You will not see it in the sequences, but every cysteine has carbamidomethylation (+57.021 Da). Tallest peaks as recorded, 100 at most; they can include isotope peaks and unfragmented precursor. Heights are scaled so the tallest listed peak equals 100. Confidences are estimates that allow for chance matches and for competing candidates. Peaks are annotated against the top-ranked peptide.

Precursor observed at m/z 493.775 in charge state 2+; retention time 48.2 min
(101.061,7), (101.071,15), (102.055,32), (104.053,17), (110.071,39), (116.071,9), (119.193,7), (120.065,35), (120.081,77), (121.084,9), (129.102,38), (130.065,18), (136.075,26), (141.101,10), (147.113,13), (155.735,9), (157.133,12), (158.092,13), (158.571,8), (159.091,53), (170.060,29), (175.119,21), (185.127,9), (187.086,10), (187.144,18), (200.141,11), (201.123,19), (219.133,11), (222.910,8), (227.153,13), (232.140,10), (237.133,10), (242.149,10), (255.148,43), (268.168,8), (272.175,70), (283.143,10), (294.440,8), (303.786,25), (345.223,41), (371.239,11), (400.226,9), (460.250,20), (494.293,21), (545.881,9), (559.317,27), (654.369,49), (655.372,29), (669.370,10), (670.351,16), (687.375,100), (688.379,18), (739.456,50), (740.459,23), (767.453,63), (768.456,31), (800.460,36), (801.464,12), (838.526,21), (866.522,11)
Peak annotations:
687.375 → y(6)
272.175 → a(2)
159.091 → imm(W)
345.223 → y(3)
800.460 → y(7)
559.317 → y(5)
175.119 → y(1)
460.250 → y(4)
688.379 → y(6) isotope
670.351 → y(6)-NH3
101.071 → imm(Q)
158.092 → y(1)-NH3
801.464 → y(7) isotope
232.140 → y(2)
669.370 → y(6)-H2O
Peptide candidates:
#1 WIQVDIGR [98%]
Mods: none
Theoretical neutral mass: 985.5345 Da
Matched intensity: 33%
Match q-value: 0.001
Measured neutral mass: 985.535 Da
Peptide ends: one end was not made by the enzyme
Stretches of unproven order: none

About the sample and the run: Organism: Actinia fragacea. Conditions of this sample: extract: SDT buffer protein extract, trypsin digest. Proteins were subjected to digestion with trypsin. Spectra were recorded on Q Exactive HF using HCD fragmentation.